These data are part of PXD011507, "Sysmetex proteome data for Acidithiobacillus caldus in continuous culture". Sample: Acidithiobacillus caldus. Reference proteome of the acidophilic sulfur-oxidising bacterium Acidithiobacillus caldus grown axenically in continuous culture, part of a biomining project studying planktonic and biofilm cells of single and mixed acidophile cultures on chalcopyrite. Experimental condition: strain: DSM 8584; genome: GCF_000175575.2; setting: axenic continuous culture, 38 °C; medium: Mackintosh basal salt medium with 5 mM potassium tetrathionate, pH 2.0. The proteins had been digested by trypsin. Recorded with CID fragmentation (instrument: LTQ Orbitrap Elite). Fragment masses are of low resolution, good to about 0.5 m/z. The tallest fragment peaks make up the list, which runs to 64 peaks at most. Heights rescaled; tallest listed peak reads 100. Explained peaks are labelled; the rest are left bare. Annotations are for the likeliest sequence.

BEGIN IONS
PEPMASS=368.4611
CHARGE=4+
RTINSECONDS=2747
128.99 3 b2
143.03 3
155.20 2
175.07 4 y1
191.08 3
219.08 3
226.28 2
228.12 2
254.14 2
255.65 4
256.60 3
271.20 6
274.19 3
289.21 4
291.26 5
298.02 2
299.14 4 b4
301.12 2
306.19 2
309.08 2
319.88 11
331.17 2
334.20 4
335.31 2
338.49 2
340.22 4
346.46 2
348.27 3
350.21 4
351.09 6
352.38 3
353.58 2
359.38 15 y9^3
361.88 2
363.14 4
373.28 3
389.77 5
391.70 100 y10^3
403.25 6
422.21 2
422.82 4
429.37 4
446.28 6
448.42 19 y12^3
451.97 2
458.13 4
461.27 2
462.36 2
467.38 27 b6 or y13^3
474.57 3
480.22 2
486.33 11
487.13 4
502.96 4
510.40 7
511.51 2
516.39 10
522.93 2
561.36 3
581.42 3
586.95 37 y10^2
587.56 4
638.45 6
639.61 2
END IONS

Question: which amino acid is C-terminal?
R (arginine).

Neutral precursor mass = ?
Computed: 1469.815 Da. Method: (m/z − 1.00728) × 4.

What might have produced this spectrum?
1. AGGIPAILHEVHTR | almost certain, 99%

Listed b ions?
b2 and b4.

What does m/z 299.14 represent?
m/z 299.14 corresponds to b4, i.e. the first 4 residues (AGGI), charge 1+.